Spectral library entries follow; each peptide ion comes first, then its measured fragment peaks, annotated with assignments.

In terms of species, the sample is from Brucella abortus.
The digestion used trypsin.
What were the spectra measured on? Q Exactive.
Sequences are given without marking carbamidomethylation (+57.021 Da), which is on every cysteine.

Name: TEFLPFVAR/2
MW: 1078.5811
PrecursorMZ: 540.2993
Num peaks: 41
120.08 17 Imm-F
140.07 10
158.09 1 y1-NH3
159.08 1
167.06 2
168.07 6
169.05 1
170.05 2
175.12 11 y1
185.11 7
203.10 40 a2
213.16 5
217.13 4 int(PF-CO)
231.10 66 b2
233.17 6 int(FL-CO)
245.13 7 int(PF)
246.16 2 y2
261.16 1 int(FL)
277.12 3 int(EF)
283.05 2
295.18 11 y5²⁺
299.06 4
301.06 13
303.06 7
328.19 11
344.20 6 int(PFV)
345.23 3 y3
360.16 1 b3-H2O
361.02 1
378.17 21 b3
415.24 1 int(PFVA)
417.04 1
418.04 1
419.04 5
492.29 4 y4
507.11 3
572.32 8 y5-NH3
589.35 100 y5
702.43 21 y6
849.50 58 y7
978.53 1
Assignment confidence: 99%